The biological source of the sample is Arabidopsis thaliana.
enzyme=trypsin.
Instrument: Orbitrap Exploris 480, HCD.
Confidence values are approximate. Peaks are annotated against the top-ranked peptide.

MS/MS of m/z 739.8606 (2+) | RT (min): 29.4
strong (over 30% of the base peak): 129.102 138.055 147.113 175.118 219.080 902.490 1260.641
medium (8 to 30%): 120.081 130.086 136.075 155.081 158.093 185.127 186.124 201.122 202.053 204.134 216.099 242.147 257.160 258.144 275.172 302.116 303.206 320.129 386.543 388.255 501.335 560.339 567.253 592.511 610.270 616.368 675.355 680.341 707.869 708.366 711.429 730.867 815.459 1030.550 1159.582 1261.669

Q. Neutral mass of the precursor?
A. It comes to 1477.707 Da, via (m/z − 1.00728) × 2.

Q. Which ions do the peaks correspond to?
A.
| m/z | ion |
|---|---|
| 147.113 | y1 |
| 275.172 | y2 |
| 388.255 | y3 |
| 501.335 | y4 |
| 616.368 | y5 |
| 815.459 | y7 |
| 902.490 | y8 |
| 1030.550 | y9 |
| 1159.582 | y10 |
| 1260.641 | y11 |
| 219.080 | b2 |
| 320.129 | b3 |
| 129.102 | y1-H2O |
| 130.086 | y1-NH3 |
| 257.160 | y2-H2O |
| 258.144 | y2-NH3 |
| 155.081 | b2-CH4SO |
| 302.116 | b3-H2O |
| 216.099 | int(QS) |
| 242.147 | int(LQ) |

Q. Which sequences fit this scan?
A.
1) AM[Oxidation]TEQSAQDLLQK | very high, 99%

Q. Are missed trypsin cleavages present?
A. No, none.

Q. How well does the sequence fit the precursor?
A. Using the theoretical m/z of 739.8614, one obtains an error of -1.1 ppm.